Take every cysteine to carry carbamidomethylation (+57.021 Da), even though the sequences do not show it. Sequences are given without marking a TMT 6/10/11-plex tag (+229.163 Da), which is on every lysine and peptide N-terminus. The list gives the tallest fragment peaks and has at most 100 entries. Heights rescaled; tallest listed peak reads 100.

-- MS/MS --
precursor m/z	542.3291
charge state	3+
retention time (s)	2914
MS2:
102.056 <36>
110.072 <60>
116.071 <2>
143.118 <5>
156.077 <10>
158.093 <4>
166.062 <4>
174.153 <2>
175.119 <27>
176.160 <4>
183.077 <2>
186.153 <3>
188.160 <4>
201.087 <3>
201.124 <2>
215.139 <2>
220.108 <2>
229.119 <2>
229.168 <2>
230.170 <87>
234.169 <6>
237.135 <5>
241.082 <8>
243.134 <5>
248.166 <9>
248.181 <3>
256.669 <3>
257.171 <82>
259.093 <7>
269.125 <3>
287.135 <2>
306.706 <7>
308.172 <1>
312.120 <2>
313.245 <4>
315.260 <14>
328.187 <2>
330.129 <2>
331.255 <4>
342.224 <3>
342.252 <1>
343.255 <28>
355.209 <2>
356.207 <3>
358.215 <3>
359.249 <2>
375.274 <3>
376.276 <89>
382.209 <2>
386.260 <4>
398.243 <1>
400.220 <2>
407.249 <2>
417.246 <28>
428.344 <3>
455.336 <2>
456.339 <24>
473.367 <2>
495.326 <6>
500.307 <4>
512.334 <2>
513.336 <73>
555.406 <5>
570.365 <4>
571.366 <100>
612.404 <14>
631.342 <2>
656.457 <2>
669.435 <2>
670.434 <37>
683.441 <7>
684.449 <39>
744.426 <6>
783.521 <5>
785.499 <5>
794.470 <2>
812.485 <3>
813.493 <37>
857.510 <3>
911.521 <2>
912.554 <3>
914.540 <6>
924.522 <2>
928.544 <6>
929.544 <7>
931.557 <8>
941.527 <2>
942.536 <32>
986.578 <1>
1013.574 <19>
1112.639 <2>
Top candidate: ILLDEEGIHK
Confidence: more likely than not, 75%
Neutral mass: 1623.965 Da
Peak assignments:
376.276	y1
230.170	intact tag
257.171	y2^2
513.336	y2
110.072	H immonium
684.449	b4
813.493	b5
102.056	E immonium
942.536	b6
343.255	b1
456.339	b2
315.260	a1
241.082	int. EE-H2O
259.093	int. EE
683.441	y4
495.326	y2-H2O
914.540	a6
785.499	a5
342.224	y4^2
812.485	y5
428.344	a2
656.457	a4
359.249	y1-NH3
201.124	int. LD-CO
229.119	int. LD
941.527	y6
794.470	y5-H2O
1112.639	b8
924.522	b6-H2O
308.172	int. GIH

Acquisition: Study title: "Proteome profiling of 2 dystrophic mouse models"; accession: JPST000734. Derived from Mus musculus. Sample details: strain: C57BL/6 background; material: tibialis anterior muscle; health: mixed: healthy and Duchenne muscular dystrophy models; time: 80 weeks of age; multiplexed genotypes: wild type, mdx, mdx52 (3 mice each); fraction: IEF fraction 65. Digestion enzyme: trypsin. Spectra from Q Exactive, fragmentation method HCD.